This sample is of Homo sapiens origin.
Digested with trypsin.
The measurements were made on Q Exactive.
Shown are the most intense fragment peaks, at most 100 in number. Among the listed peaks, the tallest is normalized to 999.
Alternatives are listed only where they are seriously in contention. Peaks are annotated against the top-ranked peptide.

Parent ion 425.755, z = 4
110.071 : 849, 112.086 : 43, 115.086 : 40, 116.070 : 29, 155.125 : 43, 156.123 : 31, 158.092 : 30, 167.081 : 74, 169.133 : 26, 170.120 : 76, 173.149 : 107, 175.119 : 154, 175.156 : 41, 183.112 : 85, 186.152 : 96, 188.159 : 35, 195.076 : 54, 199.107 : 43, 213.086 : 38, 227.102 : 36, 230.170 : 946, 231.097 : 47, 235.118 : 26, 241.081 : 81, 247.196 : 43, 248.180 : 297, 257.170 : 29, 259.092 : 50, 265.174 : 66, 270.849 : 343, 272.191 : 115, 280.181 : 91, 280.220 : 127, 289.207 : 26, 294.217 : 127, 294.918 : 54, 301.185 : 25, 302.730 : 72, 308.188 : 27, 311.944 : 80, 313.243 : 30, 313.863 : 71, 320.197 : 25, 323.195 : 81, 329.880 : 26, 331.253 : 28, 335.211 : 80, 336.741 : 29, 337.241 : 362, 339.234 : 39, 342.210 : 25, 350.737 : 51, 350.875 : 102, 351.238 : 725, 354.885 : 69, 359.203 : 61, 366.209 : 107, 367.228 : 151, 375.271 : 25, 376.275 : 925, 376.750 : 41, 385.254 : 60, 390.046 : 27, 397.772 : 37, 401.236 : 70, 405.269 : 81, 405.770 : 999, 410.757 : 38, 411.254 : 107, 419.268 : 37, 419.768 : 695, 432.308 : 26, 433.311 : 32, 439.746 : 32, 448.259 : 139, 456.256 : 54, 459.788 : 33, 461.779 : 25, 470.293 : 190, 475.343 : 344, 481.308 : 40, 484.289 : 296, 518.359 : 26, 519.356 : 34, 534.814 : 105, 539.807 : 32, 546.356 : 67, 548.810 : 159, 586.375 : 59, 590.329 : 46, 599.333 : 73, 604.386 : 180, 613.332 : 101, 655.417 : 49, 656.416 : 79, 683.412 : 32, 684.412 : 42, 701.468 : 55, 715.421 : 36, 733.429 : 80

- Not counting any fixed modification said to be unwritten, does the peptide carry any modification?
  Yes, this peptide has a TMT 6/10/11-plex tag on the N-terminus, a TMT 6/10/11-plex tag on K1 and a TMT 6/10/11-plex tag on K8.

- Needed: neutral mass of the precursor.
  A neutral mass of 1698.991 Da follows from (m/z − 1.00728) × 4.

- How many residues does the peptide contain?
  Number of residues: 8.

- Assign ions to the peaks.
  230.170,tag ion
376.275,y1
110.071,Imm-H
351.238,b2(2+)
419.768,b3(2+)
475.343,y2
484.289,b4(2+)
604.386,y3
548.810,b5(2+)
294.217,b1(2+)
366.209,b5(3+)
411.254,b3-NH3(2+)
613.332,b6(2+)
280.181,b3(3+)
323.195,b4(3+)
241.081,internal EE-H2O
733.429,y4
586.375,y3-H2O
701.468,b2
259.092,internal EE
231.097,internal EE-CO
715.421,y4-H2O
539.807,b5-H2O(2+)

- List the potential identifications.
  (tmt)-K(tmt)NHEEEVK(tmt)
Match confidence: secure, 99%

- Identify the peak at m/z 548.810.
  The m/z 548.810 peak is b5(2+), meaning the first 5 residues (KNHEE), charge 2+.

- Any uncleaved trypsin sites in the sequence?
  1 altogether: after K1.